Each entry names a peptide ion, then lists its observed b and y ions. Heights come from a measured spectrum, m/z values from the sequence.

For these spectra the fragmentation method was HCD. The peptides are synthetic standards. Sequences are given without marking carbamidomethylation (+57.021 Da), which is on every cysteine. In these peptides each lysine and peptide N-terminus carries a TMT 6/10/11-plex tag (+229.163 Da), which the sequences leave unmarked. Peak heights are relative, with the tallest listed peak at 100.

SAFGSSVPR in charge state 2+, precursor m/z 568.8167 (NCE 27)
175.119 37 y1
272.172 45 y2
317.202 42 b1
371.240 10 y3
388.239 32 b2
535.308 19 b3
545.304 13 y5
592.329 8 b4
602.326 26 y6
679.361 11 b5
749.394 29 y7
766.393 40 b6
820.431 23 y8
865.462 100 b7

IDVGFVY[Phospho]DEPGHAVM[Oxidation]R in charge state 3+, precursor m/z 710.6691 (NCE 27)
175.119 7 y1
315.163 13 y5++
322.154 5 y2
343.254 3 b1
392.200 100 y7++
421.223 6 y3
456.721 16 y8++
458.281 10 b2
492.260 15 y4
514.235 7 y9++
557.350 6 b3
614.371 13 b4
629.319 3 y5
635.750 8 y10++
685.284 10 y11++
686.340 9 y6
758.818 3 y12++
761.440 37 b5
783.393 38 y7
787.329 3 y13++
819.874 13 b12++
836.863 7 y14++
855.392 8 b13++
860.508 28 b6
904.927 9 b14++
912.436 5 y8
978.444 7 b15++
1027.463 4 y9
1103.538 4 b7
1218.565 18 b8
1270.492 7 y10
1347.607 26 b9
1501.681 2 b11

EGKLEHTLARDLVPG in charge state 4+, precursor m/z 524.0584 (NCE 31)
173.092 58 y2
384.897 3 b6+++
418.580 3 b7+++
443.792 1 b4++
456.275 4 b8+++
508.313 9 b5++
531.987 1 b10+++
570.330 20 b11+++
576.843 5 b6++
608.024 49 b12+++
627.366 1 b7++
641.047 100 b13+++
727.410 2 y7
840.494 2 y8
911.533 3 b12++
941.541 1 y9

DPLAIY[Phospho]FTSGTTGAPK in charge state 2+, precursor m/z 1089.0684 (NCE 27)
345.197 100 b1
376.276 5 y1
442.250 2 b2
473.328 91 y2
544.366 7 y3
555.334 31 b3
601.387 15 y4
626.371 30 b4
702.435 13 y5
739.455 22 b5
803.482 4 y6
860.504 9 y7
916.974 14 y15++
947.536 8 y8
982.485 8 b6
1048.584 13 y9
1129.553 7 b7
1195.652 8 y10
1230.601 3 b8
1374.654 2 b10
1438.682 13 y11
1551.766 9 y12
1622.803 9 y13
1633.771 2 b13
1704.808 18 b14
1832.940 21 y15

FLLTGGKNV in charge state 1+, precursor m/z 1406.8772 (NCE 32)
377.239 52 b1
490.323 96 b2
589.387 32 y3
603.407 98 b3
646.409 45 y4
703.430 89 y5
704.454 82 b4
761.476 29 b5
804.478 100 y6
818.497 34 b6
917.562 66 y7
1030.646 62 y8
1175.755 92 b7
1289.798 82 b8

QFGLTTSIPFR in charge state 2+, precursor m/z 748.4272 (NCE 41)
175.119 98 y1
322.187 5 y2
358.229 100 b1
419.240 81 y3
505.297 33 b2
532.324 14 y4
562.319 64 b3
619.356 15 y5
675.403 64 b4
720.404 15 y6
776.450 34 b5
821.452 14 y7
877.498 24 b6
934.536 7 y8
964.530 32 b7
991.557 25 y9
1077.614 4 b8
1138.625 37 y10

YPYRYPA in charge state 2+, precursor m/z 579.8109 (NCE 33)
187.108 69 y2
350.171 14 y3
393.234 88 b1
405.229 100 b4++
486.761 29 b5++
490.286 7 b2
506.272 4 y4
535.287 10 b6++
653.350 11 b3
669.336 4 y5
766.388 84 y6
809.451 4 b4

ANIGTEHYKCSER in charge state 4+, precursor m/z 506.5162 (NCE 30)
175.119 21 y1
301.207 5 b1
391.194 3 y3
403.540 47 y7+++
415.250 76 b2
446.554 6 y8+++
454.745 40 y5++
476.756 20 b7++
480.236 13 y9+++
491.614 9 b9+++
499.244 11 y10+++
528.334 17 b3
536.276 100 y6++
551.224 12 y4
558.288 3 b8++
573.968 4 b11+++
585.356 32 b4
604.806 87 y7++
616.982 14 b12+++
669.327 31 y8++
686.403 19 b5
719.851 33 y9++
748.362 36 y10++
815.446 36 b6

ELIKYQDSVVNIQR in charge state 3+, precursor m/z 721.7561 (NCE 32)
175.119 37 y1
303.178 4 y2
359.213 19 b1
471.823 26 b4++
472.297 11 b2
530.305 7 y4
553.355 19 b5++
585.381 11 b3
617.384 22 b6++
629.373 7 y5
674.897 100 b7++
718.414 15 b8++
767.948 22 b9++
789.944 11 y11++
815.473 41 y7
817.482 19 b10++
846.486 7 y12++
874.503 26 b11++
903.028 15 y13++
930.500 11 y8
931.045 11 b12++
995.075 15 b13++
1058.559 7 y9
1221.622 7 y10

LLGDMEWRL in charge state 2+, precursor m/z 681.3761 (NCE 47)
132.102 1 y1
288.203 9 y2
343.254 47 b1
456.338 18 b2
474.282 29 y3
513.360 8 b3
603.325 2 y4
628.387 100 b4
734.365 20 y5
759.427 18 b5
849.392 1 y6
888.470 14 b6
906.414 10 y7
1019.498 7 y8